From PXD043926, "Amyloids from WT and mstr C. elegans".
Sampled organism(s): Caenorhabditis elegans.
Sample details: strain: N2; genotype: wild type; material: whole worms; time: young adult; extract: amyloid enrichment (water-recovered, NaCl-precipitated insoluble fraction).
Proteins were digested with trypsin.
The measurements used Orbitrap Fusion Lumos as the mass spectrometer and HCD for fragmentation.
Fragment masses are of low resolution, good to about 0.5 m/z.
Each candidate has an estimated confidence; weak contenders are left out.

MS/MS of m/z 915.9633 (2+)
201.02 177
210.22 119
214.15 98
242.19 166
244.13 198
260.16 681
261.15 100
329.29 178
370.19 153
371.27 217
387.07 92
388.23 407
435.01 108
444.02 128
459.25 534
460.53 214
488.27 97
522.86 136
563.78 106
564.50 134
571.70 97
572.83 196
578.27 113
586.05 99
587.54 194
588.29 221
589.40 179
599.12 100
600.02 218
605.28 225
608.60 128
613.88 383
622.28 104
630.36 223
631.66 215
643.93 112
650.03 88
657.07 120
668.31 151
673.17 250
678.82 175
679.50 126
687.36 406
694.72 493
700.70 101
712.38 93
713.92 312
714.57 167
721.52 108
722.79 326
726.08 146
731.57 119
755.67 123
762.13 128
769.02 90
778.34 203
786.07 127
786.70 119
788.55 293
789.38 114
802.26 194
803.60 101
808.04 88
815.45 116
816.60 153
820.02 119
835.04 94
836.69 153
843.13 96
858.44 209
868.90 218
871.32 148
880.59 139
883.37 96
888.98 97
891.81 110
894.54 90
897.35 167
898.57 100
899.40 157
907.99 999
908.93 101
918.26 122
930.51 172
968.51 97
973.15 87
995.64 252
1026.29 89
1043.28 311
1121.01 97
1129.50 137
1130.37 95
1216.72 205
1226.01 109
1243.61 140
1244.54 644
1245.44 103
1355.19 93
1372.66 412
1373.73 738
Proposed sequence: SLQDEERANTVEAQLK
Certainty: firm, 99%
Modified residues: none; Elemental formula: C75H127N23O30; Calculated monoisotopic mass: 1829.9119 Da; Error: +0.1 ppm; Matched intensity: 27%; Cleavages seen: 11 of 15; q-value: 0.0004; Observed mass: 1829.912 Da
Ion assignments: 260.16 is y2; 459.25 is y4; 694.72 is y12^2; 1372.66 is b12; 388.23 is y3; 687.36 is y6; 722.79 is b13^2; 788.55 is y7; 588.29 is y5; 858.44 is b7; 329.29 is b3; 201.02 is b2; 242.19 is y2-H2O; 370.19 is y3-H2O; 1243.61 is b11; 1129.50 is y10; 789.38 is y7 13C; 1130.37 is y10 13C